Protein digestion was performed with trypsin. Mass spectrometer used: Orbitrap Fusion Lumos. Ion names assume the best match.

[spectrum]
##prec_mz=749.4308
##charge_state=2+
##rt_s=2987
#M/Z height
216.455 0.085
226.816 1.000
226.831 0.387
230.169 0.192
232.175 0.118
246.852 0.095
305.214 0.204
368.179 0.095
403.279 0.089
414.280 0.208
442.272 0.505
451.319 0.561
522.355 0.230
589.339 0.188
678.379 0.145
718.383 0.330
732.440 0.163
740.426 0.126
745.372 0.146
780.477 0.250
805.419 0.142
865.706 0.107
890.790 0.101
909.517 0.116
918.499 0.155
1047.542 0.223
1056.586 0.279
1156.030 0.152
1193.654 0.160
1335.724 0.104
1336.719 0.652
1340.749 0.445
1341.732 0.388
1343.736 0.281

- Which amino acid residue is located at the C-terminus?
  Residue: lysine (K).

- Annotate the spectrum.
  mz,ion
451.319,y_1
780.477,y_4
909.517,y_5
1056.586,y_6
442.272,b_1
589.339,b_2
718.383,b_3
805.419,b_4
918.499,b_5
1047.542,b_6
414.280,a_1
740.426,parent-H2O^2+
305.214,cleaved tag

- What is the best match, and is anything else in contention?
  {"(tmtpro)-HFESIEK(tmtpro)": "99%"}

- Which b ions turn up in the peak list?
  b1, b2, b3, b4, b5 and b6.

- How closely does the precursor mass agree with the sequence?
  Theoretical m/z = 749.4315, thus error = -0.9 ppm.

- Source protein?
  Dipeptidyl anminopeptidase (Bd2519, Q6MK90), residues 314 to 320.